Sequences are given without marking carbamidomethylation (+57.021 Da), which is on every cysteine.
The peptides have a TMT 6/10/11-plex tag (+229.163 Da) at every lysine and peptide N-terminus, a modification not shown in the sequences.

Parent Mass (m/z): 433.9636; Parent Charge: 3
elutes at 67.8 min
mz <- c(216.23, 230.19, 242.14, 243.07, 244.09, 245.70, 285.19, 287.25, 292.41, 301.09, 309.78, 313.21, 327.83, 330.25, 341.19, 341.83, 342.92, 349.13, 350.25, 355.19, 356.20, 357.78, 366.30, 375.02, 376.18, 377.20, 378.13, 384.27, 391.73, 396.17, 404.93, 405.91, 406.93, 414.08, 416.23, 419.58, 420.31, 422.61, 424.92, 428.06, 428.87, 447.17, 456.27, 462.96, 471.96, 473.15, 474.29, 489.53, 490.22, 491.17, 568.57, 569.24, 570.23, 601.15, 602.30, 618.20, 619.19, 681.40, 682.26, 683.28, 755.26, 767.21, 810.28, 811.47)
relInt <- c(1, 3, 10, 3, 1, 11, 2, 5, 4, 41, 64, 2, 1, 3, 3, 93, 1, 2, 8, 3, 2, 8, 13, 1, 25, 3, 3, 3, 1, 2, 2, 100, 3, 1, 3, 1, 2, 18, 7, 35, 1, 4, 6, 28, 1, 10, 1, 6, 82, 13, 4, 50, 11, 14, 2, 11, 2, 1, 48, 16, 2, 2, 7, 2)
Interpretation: LILLQNK - 0.50; ILILQNK - 0.50
The I/L forms fit the peaks equally well.
Measured neutral mass: 1298.869 Da
Peak labels (top candidate): 376.18 -> y1, 490.22 -> y2, 245.70 -> y2^2, 618.20 -> y3, 309.78 -> y3^2, 366.30 -> y4^2, 422.61 -> y5^2, 456.27 -> b2, 569.24 -> b3, 682.26 -> b4, 341.83 -> b4^2, 810.28 -> b5, 405.91 -> b5^2, 462.96 -> b6^2, 473.15 -> y2-17, 601.15 -> y3-17, 377.20 -> y1 isotope, 474.29 -> y2-17 isotope, 491.17 -> y2 isotope, 570.23 -> b3 isotope, 602.30 -> y3-17 isotope, 619.19 -> y3 isotope, 683.28 -> b4 isotope, 811.47 -> b5 isotope

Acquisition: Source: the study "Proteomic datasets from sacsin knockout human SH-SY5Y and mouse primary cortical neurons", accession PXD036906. Species: Mus musculus. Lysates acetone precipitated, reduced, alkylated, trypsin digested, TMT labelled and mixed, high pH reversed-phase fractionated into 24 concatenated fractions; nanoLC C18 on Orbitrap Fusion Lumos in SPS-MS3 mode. The peptides come from proteins digested with trypsin. Method used for fragmentation: CID. Fragment tolerance: 0.5 m/z.